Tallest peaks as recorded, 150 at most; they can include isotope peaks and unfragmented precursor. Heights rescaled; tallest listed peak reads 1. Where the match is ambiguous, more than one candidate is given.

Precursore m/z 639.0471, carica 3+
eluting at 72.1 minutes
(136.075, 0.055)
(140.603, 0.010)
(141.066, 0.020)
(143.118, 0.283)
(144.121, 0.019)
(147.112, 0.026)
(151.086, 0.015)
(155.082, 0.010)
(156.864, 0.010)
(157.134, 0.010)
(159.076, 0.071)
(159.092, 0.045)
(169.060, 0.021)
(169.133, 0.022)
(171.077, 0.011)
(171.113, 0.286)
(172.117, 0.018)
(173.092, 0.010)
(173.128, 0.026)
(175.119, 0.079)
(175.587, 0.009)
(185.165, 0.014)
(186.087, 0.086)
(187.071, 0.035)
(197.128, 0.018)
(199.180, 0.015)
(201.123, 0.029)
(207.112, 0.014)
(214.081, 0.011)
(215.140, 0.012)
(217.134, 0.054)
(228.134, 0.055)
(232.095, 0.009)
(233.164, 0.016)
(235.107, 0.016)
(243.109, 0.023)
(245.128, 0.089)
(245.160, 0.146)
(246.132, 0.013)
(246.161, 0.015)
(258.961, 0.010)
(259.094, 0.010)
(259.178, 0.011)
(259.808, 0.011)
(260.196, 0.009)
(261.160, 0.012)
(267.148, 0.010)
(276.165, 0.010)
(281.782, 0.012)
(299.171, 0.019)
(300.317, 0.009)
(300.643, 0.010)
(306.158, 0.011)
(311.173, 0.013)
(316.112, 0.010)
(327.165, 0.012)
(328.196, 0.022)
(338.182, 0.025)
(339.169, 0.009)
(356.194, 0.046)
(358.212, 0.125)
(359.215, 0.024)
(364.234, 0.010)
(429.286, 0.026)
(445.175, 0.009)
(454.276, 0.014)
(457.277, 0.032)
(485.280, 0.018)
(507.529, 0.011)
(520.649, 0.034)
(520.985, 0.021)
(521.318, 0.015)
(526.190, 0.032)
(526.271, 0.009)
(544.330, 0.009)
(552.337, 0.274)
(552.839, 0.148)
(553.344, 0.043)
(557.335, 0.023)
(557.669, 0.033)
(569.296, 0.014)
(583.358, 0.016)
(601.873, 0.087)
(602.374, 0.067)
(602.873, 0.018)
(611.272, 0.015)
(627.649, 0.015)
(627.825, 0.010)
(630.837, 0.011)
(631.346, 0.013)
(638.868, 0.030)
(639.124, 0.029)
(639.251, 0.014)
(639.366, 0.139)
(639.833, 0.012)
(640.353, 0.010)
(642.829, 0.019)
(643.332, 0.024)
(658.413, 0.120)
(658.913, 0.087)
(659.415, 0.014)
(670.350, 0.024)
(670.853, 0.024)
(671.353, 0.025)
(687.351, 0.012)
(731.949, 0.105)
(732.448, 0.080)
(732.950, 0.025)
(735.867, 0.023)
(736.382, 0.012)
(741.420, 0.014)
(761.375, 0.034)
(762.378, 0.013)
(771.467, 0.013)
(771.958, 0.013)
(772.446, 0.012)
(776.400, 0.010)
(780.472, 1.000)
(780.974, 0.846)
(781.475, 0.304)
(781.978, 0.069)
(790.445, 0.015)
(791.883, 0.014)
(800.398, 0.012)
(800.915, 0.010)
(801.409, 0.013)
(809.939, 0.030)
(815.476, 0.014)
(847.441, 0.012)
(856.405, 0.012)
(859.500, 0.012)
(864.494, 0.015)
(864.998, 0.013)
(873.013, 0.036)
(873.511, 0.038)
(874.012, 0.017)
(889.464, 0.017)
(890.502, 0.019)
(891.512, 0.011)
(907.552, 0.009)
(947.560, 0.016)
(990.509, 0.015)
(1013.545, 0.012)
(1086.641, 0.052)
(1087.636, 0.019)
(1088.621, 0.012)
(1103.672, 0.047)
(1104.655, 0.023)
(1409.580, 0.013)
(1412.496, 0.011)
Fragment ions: y1 175.119, y2 276.165, y5 583.358, y8 907.552, y8^2 454.276, y10 1103.672, y10^2 552.337, y11^2 601.873, y12^2 658.413, y13^2 731.949, y14^2 780.472, y16^2 873.013, b2 171.113, b3 228.134, b4 356.194, y10-NH3 1086.641, y14-H2O^2 771.467, y14-NH3^2 771.958, y16-NH3^2 864.494, b4-H2O 338.182, b4-NH3 339.169, b11-NH3 1088.621, a2 143.118, a4 328.196, int. VP-CO 169.133, int. GQ 186.087, int. VP 197.128, int. LT 215.140, int. PF-CO 217.134, int. FL-CO 233.164, int. PF 245.128, int. FL 261.160, int. LGQ 299.171, int. PFL 358.212, int. PFLV 457.277, int. PVPAR 521.318, a2 iso1 144.121, b2 iso1 172.117, int. PF iso1 246.132, int. PFL iso1 359.215, y10^2 iso1 552.839, y10^2 iso2 553.344, y11^2 iso1 602.374, y11^2 iso2 602.873, y12^2 iso1 658.913, y12^2 iso2 659.415, y13^2 iso1 732.448, y13^2 iso2 732.950, y14^2 iso1 780.974, y14^2 iso2 781.475, y14^2 iso3 781.978, y16-NH3^2 iso1 864.998, y16^2 iso1 873.511, y16^2 iso2 874.012, y10-NH3 iso1 1087.636
Possible sequences:
#1 GLGQPFLVPVPARPPLTR - 99%
PTMs: none | Elemental formula: C90H147N25O21 | Theoretical neutral mass: 1914.1203 Da | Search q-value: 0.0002 | Protein: Probable inactive tRNA-specific adenosine deaminase-like protein 3 (ADAT3, Q96EY9) | Protein's organism: Homo sapiens | Neutral mass: 1914.119 Da | Order not fixed by the main ion series: G1-L2, P9-V10, P11-R13, P14-L16

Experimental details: The sample was taken from Homo sapiens. Cleavage enzyme: trypsin. Spectra were acquired by HCD fragmentation; the instrument was Q Exactive HF-X.